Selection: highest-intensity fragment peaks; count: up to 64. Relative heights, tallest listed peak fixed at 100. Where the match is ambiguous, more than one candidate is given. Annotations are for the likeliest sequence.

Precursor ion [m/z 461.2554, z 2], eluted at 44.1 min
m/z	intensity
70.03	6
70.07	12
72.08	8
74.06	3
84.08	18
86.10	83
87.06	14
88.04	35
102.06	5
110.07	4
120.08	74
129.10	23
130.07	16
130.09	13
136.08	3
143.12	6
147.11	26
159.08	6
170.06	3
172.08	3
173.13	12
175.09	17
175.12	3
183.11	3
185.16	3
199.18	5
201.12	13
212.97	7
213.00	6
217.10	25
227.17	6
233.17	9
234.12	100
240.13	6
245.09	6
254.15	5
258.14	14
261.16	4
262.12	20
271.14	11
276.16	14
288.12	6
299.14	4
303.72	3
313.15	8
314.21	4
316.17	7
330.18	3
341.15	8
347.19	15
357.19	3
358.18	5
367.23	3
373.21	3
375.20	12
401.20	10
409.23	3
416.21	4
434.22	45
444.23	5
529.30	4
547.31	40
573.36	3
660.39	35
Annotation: 147.11 y1; 276.16 y2; 347.19 y3; 434.22 y4; 547.31 y5; 660.39 y6; 262.12 b2; 375.20 b3; 129.10 y1-H2O; 130.09 y1-NH3; 258.14 y2-H2O; 416.21 y4-H2O; 529.30 y5-H2O; 245.09 b2-NH3; 357.19 b3-H2O; 358.18 b3-NH3; 87.06 a1; 234.12 a2; 159.08 internal-SA; 173.13 internal-LS-CO; 183.11 internal-LS-H2O; 199.18 internal-LL-CO; 201.12 internal-LS; 227.17 internal-LL; 233.17 internal-FL-CO; 261.16 internal-FL; 288.12 internal-SAE; 314.21 internal-LLS; 401.20 internal-LSAE; 84.08 K-NH3 immonium; 86.10 L/I immonium; 102.06 E immonium; 120.08 F immonium
Proposed sequence: NFLLSAEK
Probability correct: 99%
Theoretical neutral mass: 920.4967 Da | Precursor error: -0.5 ppm | Share of listed intensity explained: 74% | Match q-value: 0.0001 | Precursor neutral mass: 920.496 Da | Order not shown by the fragments: N1-F2

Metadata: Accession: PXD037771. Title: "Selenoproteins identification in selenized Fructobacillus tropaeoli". The sample was obtained from Fructobacillus tropaeoli. Recorded for this sample: strain: CRL 2034; material: cell-free extract; medium: MRSf; time: 24 h growth; extract: size-exclusion chromatography selenium peak fraction, trypsin digest. Digested with trypsin. MS instrument: Q Exactive HF | fragmentation: HCD.